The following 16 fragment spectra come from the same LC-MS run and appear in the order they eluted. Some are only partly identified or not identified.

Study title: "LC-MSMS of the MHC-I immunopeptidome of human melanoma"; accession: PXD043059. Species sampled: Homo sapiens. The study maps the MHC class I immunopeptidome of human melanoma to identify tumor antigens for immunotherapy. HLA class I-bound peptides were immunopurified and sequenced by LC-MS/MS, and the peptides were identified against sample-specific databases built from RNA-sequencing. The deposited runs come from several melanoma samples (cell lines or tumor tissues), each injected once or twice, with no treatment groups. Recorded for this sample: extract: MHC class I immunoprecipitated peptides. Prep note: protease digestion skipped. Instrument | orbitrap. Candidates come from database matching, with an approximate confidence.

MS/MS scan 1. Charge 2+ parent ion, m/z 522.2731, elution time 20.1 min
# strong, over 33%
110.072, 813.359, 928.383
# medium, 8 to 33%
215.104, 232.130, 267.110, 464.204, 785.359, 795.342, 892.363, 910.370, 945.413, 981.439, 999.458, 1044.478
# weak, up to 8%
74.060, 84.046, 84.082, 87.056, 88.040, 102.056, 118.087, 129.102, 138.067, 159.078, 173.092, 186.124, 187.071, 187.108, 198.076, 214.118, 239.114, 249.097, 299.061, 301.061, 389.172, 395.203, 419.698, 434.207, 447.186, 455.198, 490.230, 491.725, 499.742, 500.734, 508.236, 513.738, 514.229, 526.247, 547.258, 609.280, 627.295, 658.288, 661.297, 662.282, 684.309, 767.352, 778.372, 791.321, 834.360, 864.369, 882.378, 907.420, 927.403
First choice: unknown
Measured neutral mass: 1042.532 Da
Several fragments fit a peptide of similar m/z: HEKMTGENV, charge 2, m/z 522.74; its peaks: y1 118.087, y2 232.130, b2 267.110, b3 395.203, b4 526.247, b5 627.295, b6 684.309, y7 778.372, b7 813.359, y8 907.420, b8 927.403

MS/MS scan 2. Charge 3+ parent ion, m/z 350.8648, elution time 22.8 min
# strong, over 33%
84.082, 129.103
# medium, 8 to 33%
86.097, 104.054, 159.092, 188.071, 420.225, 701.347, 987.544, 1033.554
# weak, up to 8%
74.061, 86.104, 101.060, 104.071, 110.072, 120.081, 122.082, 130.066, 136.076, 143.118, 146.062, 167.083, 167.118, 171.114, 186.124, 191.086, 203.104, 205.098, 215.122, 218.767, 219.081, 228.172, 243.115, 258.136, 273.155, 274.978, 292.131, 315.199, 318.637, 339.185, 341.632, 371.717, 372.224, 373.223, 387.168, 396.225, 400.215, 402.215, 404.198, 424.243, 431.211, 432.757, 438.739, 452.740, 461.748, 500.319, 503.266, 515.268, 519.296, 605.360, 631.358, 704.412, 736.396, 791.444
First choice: KMSGKVKSW
Est. probability: 0.99
Calculated mass: 1049.5692 Da
Mass error: +3.2 ppm
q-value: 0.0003
Source protein: Pleckstrin homology domain-containing family H member 2 (PLEKHH2, Q8IVE3)
Measured neutral mass: 1049.573 Da
Labelled peaks:
immonium K-17 84.082
immonium W 159.092
immonium M 104.054
y3 420.225
y8^2+ 461.748
y4 519.296
y7^2+ 396.225
y2 292.131
y7 791.444
y1 205.098
b4 404.198
internal-SGKV 372.224
y8-18^2+ 452.740
b4-17 387.168
internal-SGK 273.155
y6 704.412
b2-17 243.115
b5-17 515.268
b6 631.358
b7-17^2+ 371.717
y3-18 402.215
b5-17^2+ 258.136

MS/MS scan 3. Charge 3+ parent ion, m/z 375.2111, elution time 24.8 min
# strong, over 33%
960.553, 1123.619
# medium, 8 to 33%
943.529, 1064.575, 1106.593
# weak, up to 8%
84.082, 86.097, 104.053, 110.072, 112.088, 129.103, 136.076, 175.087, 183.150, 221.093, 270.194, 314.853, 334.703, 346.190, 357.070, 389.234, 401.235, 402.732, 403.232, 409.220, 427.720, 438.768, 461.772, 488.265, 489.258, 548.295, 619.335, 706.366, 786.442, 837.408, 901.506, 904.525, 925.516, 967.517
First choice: RLMSARARY
Est. probability: 0.90
Calculated mass: 1122.6080 Da
Mass error: +3.1 ppm
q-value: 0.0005
Source protein: Rap guanine nucleotide exchange factor 6 (RAPGEF6, Q8TEU7)
Measured neutral mass: 1122.611 Da
Labelled peaks:
parent 1123.619
y8 967.517
y3 409.220
b2 270.194
y4-17 548.295
y7^2+ 427.720
b7 786.442
b4 488.265
b8-17 925.516
y6-17 706.366
immonium Y 136.076
immonium M 104.053
y5-17 619.335
b3 401.235
y7-17 837.408
immonium L/I 86.097
immonium R-17 112.088

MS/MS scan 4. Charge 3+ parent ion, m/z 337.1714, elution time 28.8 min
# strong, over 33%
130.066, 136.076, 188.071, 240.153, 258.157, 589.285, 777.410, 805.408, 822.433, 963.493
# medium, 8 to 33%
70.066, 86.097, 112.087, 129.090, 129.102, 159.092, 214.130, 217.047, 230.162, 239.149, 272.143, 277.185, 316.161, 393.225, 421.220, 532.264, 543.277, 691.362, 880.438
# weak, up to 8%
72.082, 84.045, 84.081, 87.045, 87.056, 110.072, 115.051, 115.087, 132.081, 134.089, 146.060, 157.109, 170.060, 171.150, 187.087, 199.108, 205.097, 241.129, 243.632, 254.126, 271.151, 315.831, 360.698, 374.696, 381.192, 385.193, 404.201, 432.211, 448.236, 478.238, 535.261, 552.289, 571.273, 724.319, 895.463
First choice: RTYGGRGGW
Est. probability: 0.99
Calculated mass: 1008.4890 Da
Mass error: +3.4 ppm
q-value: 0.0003
Source protein: Serine/arginine-rich splicing factor 9 (SRSF9, Q13242)
Measured neutral mass: 1008.492 Da
Labelled peaks:
immonium Y 136.076
y6 589.285
a8 777.410
b2 258.157
b8 805.408
a3 393.225
immonium W 159.092
y5 532.264
b3 421.220
b6 691.362
immonium R-17 112.087
a2 230.162
y1 205.097
b7^2+ 374.696
y1-18 187.087
b4 478.238
internal-GGR 271.151
b5 535.261
b2-17 241.129

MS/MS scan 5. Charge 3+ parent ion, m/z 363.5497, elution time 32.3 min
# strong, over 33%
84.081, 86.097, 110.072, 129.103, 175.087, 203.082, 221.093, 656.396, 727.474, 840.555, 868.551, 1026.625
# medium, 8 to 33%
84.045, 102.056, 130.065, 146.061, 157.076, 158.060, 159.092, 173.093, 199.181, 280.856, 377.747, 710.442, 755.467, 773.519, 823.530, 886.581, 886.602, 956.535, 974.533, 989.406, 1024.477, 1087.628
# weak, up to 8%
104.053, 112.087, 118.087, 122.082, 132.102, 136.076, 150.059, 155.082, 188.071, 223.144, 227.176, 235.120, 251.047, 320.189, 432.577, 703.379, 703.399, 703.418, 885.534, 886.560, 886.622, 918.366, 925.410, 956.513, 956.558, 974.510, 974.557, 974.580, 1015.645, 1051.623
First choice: no peptide assigned
Measured neutral mass: 1087.627 Da

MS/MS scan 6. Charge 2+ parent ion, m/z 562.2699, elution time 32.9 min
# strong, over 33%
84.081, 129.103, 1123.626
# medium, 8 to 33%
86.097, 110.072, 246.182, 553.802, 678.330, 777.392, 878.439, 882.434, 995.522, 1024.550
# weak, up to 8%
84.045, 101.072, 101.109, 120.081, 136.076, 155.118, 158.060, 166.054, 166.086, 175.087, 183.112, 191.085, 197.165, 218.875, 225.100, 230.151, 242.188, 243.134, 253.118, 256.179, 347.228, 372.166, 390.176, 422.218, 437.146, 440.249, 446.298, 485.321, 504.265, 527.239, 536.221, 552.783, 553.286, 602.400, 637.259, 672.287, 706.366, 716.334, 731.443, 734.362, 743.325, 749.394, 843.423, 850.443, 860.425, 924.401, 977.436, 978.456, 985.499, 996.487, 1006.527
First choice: KAFSYHHSF
Est. probability: 0.90
Calculated mass: 1122.5247 Da
Mass error: +0.5 ppm
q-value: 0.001
Source protein: Zinc finger protein 563 (ZNF563, Q8TA94)
Measured neutral mass: 1122.525 Da
Labelled peaks:
immonium K-17 84.081
immonium H 110.072
b6 734.362
y3 390.176
a1 101.109
immonium Y 136.076
immonium F 120.081
y7 924.401
y5-18 672.287
y3-18 372.166
y1 166.086
y4 527.239
b2-17 183.112
a6 706.366
y2 253.118

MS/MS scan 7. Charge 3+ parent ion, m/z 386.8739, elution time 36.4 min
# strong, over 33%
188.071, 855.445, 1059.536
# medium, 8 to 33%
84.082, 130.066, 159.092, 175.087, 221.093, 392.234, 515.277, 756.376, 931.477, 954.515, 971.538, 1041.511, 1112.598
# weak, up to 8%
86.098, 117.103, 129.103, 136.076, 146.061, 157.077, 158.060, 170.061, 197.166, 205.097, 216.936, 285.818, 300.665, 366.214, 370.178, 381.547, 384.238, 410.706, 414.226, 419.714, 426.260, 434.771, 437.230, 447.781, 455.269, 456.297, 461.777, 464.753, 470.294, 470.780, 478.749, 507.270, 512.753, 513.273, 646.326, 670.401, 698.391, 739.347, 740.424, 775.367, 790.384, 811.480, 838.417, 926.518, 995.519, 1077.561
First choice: VQREARDVW
Est. probability: 0.99
Calculated mass: 1157.5942 Da
Mass error: +4.9 ppm
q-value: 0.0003
Source protein: Vacuolar protein sorting-associated protein 18 homolog (VPS18, Q9P253)
Measured neutral mass: 1157.600 Da
Labelled peaks:
b7 855.445
y8 1059.536
y8-18 1041.511
immonium W 159.092
b8 954.515
y7 931.477
a8 926.518
y1 205.097
b7-17 838.417
b7-17^2+ 419.714
b6 740.424
y6 775.367
y5 646.326
b3 384.238
b4 513.273

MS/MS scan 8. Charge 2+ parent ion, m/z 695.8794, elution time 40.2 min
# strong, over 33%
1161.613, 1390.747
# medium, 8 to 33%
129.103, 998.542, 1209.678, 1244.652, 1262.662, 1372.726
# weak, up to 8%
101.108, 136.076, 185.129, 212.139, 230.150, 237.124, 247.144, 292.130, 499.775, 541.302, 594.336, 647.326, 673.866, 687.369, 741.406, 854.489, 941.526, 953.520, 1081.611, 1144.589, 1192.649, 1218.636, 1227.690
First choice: no confident match
Measured neutral mass: 1389.744 Da

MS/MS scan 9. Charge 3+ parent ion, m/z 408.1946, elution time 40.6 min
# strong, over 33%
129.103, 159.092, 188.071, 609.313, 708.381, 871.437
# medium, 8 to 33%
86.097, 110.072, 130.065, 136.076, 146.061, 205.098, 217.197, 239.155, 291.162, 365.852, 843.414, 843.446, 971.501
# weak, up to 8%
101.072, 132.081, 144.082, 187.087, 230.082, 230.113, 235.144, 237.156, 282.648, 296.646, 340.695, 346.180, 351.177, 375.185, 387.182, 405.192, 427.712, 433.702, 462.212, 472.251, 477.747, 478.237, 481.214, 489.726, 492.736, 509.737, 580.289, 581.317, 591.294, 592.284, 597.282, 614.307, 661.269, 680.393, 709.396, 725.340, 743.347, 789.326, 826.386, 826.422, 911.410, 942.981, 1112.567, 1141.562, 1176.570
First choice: KTQGGHVYM[Oxidation]W
Est. probability: 0.99
Calculated mass: 1221.5601 Da
Mass error: +1.5 ppm
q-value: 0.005
Measured neutral mass: 1221.562 Da
Labelled peaks:
immonium W 159.092
b6 609.313
b7 708.381
b8 871.437
a8 843.446
immonium Y 136.076
immonium H 110.072
y1 205.098
b6-17^2+ 296.646
immonium Q 101.072
b6-17 592.284
y1-18 187.087
internal-TQ 230.113
b7-17^2+ 346.180
b5 472.251
a6 581.317
b6-18 591.294
b9^2+ 509.737
internal-GGHV 351.177
b8-17^2+ 427.712

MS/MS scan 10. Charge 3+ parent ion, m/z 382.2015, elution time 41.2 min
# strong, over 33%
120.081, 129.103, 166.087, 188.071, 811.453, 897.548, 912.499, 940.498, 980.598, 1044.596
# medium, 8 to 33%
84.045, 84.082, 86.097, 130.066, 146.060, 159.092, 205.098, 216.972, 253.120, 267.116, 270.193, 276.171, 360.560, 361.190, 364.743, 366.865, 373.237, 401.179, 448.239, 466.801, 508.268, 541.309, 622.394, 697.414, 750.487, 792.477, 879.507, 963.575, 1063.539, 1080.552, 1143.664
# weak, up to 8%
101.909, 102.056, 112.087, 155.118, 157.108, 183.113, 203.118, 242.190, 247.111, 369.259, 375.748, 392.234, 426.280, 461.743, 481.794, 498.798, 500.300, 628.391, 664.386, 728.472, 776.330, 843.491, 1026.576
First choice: RLVGDRNEW
Est. probability: 0.99
Calculated mass: 1143.5785 Da
Mass error: +3.6 ppm
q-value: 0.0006
Source protein: Golgin subfamily A member 2 (GOLGA2, Q08379)
Measured neutral mass: 1143.583 Da
Labelled peaks:
a8 912.499
b8 940.498
b7 811.453
immonium W 159.092
b2 270.193
b6 697.414
immonium L/I 86.097
y1 205.098
immonium E-18 84.045
b5 541.309
y6 776.330
b8-18^2+ 461.743
b4 426.280
immonium R-17 112.087
immonium E 102.056
b3 369.259

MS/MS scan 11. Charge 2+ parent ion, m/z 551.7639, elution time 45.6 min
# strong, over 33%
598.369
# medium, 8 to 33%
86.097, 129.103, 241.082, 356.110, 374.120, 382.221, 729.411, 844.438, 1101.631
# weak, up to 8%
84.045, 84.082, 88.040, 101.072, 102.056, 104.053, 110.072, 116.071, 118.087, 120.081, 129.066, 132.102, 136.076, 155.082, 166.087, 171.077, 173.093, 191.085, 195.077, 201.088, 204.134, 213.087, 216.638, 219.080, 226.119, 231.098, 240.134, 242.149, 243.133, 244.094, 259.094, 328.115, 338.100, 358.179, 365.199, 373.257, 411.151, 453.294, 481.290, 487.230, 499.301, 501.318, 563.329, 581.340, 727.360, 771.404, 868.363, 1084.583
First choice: EEDMPQRVV
Est. probability: 0.99
Calculated mass: 1101.5125 Da
Mass error: +0.7 ppm
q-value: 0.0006
Source protein: Mediator of DNA damage checkpoint protein 1 (MDC1, Q14676)
Measured neutral mass: 1101.513 Da
Labelled peaks:
y5 598.369
b3-18 356.110
y7 844.438
y6 729.411
b2-18 241.082
internal-PQR 382.221
b3 374.120
a2 231.098
immonium M 104.053
immonium E-18 84.045
a1 102.056
y3 373.257
y4 501.318
y5-17 581.340
immonium Q 101.072
b7-18 868.363
y1 118.087
b2 259.094
internal-PQ 226.119
internal-PQRV 481.290
immonium D 88.040

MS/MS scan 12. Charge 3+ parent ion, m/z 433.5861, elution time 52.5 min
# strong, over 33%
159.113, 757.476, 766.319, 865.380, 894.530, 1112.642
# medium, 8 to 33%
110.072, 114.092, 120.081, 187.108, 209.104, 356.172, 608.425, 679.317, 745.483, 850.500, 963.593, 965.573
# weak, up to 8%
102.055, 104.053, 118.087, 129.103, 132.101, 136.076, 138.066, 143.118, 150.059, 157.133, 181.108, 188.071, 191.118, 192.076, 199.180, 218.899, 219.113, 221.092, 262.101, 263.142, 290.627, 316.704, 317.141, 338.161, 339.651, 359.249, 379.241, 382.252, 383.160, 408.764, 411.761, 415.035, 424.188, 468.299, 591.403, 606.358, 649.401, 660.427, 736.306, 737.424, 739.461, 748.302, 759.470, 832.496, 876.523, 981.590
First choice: SVFAHPRKLLM
Est. probability: 0.99
Calculated mass: 1297.7329 Da
Mass error: +2.7 ppm
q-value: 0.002
Source protein: Melanoma-associated antigen 2 (MAGEA2, P43356)
Measured neutral mass: 1297.736 Da
Labelled peaks:
a2 159.113
y9 1112.642
y6 757.476
y7 894.530
immonium H 110.072
immonium F 120.081
internal-FAH 356.172
y8 965.573
internal-PRKLL 608.425
b2 187.108
internal-AH 209.104
y1 150.059
internal-FA-28 191.118
y2 263.142
y10^2+ 606.358
immonium M 104.053
internal-AH-28 181.108
internal-FA 219.113
y6^2+ 379.241
y5 660.427

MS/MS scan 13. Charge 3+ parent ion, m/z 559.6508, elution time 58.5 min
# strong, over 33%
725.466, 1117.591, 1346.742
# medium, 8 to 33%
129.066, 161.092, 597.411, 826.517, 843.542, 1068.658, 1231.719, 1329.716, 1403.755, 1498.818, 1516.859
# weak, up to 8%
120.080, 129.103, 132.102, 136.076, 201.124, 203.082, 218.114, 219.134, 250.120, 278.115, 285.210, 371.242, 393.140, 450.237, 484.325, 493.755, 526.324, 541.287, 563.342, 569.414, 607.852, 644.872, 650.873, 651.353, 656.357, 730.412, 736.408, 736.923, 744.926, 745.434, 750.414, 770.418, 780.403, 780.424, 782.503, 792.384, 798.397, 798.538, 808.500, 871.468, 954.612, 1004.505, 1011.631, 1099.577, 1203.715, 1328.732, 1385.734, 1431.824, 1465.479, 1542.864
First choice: LTRLLQTKNYDIGAA
Est. probability: 0.99
Calculated mass: 1675.9257 Da
Mass error: +2.9 ppm
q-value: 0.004
Source protein: Sequestosome-1 (SQSTM1, Q13501)
Measured neutral mass: 1675.931 Da
Labelled peaks:
b11 1346.742
b6 725.466
b5 597.411
b7 826.517
b10 1231.719
y2 161.092
internal-GA 129.066
b13 1516.859
b9 1068.658
b11-17 1329.716
b3 371.242
b4 484.325
immonium Y 136.076
internal-NYD 393.140
b8 954.612
internal-NY 278.115
internal-NY-28 250.120
y3 218.114
b7-18 808.500
a5 569.414
b13-17^2+ 750.414
b11-18 1328.732
b10-17^2+ 607.852
b12^2+ 730.412

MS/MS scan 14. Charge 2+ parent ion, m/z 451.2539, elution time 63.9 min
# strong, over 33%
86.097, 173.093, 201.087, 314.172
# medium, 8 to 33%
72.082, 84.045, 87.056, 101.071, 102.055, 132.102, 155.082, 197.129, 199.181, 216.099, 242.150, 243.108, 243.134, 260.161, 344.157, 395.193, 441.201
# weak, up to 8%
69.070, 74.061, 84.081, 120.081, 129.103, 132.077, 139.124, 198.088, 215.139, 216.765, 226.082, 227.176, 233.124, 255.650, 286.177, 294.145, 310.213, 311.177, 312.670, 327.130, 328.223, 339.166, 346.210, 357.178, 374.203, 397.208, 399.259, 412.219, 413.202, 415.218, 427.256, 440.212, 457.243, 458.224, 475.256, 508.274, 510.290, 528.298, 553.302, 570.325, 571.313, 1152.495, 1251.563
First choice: AEIITNQI
Est. probability: 0.95
Calculated mass: 900.4916 Da
Mass error: +1.8 ppm
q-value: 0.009
Source protein: Glucocorticoid receptor (NR3C1, P04150)
Measured neutral mass: 900.493 Da
Labelled peaks:
immonium L/I 86.097
b2 201.087
a2 173.093
b3 314.172
y1 132.102
immonium Q 101.071
immonium E-18 84.045
y2-17 243.134
immonium E 102.055
internal-IT-18 197.129
y2-18 242.150
internal-II-28 199.181
internal-TN 216.099
y2 260.161
internal-TNQ 344.157
immonium N 87.056
internal-NQ 243.108
immonium T 74.061
b4 427.256
internal-II 227.176
internal-IT 215.139
y4-17 458.224
y3-17 357.178
a3 286.177
y4-18 457.243
internal-TN-18 198.088
y5-18 570.325
b5 528.298
internal-IIT 328.223
b5-18 510.290
y4 475.256
a4 399.259
internal-IIT-18 310.213
y5-17 571.313
y3 374.203

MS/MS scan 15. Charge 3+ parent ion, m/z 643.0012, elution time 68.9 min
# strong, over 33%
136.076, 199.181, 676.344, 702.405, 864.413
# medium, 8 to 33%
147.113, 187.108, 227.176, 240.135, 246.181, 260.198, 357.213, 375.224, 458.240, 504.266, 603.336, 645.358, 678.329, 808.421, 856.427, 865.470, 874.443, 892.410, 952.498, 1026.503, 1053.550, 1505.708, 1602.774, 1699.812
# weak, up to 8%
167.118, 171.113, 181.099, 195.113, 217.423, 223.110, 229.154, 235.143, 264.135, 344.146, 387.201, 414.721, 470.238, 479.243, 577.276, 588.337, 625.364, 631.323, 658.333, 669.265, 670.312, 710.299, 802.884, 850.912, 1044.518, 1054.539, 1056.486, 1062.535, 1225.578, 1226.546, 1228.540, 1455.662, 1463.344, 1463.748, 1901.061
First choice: VGRTFDPTTSYVVEDLK
Est. probability: 0.99
Calculated mass: 1925.9735 Da
Mass error: +4.3 ppm
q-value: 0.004
Source protein: Receptor-type tyrosine-protein phosphatase S (PTPRS, Q13332)
Measured neutral mass: 1925.982 Da
Labelled peaks:
b6 676.344
immonium Y 136.076
y6 702.405
y5 603.336
y8 952.498
y7 865.470
y2 260.198
y3 375.224
y9 1053.550
b8-18 856.427
b8 874.443
y4 504.266
y1 147.113
y3-18 357.213
b6-18 658.333
internal-VED 344.146
b10-18 1044.518
b9-18^2+ 479.243
b7^2+ 387.201
b11 1225.578

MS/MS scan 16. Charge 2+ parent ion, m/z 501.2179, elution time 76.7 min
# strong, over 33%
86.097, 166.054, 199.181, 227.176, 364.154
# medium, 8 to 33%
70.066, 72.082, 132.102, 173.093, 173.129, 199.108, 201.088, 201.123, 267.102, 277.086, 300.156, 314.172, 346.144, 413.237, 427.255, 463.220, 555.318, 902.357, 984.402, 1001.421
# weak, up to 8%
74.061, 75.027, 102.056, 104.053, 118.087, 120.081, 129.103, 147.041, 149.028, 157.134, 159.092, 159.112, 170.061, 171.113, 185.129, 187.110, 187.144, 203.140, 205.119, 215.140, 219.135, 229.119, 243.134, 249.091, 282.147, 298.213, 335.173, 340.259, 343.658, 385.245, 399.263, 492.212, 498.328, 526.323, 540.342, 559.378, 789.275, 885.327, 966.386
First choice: none found
Measured neutral mass: 1000.421 Da